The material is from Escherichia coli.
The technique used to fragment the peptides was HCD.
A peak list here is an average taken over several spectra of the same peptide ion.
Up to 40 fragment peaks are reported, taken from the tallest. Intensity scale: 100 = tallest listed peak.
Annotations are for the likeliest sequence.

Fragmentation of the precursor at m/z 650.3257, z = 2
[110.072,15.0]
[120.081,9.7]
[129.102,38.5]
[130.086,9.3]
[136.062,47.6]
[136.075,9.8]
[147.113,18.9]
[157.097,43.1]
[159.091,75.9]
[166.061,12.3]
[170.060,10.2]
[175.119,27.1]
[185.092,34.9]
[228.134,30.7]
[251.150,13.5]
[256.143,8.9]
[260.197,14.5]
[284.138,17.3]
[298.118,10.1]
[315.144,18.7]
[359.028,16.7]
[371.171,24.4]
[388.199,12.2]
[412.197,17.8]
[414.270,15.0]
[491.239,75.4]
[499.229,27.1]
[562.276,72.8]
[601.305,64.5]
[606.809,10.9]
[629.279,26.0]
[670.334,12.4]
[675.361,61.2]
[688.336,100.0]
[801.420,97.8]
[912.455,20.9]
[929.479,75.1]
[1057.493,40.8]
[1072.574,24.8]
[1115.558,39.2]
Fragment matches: 175.119 y1 | 601.305 y5 | 688.336 y6 | 801.420 y7 | 929.479 y8 | 1115.558 y9 | 606.809 y10^2 | 185.092 b2 | 371.171 b3 | 499.229 b4 | 912.455 y8-NH3 | 157.097 a2 | 256.143 int(PW-CO) | 284.138 int(PW) | 315.144 int(WQ) | 412.197 int(PWQ) | 159.091 Imm-W
Ranked matches:
#1 SPWQLSPQSNR (0.99)
Modifications: none; Calculated monoisotopic mass: 1298.6367 Da; Matched intensity: 54%; Residues the ladder does not order: P7-N10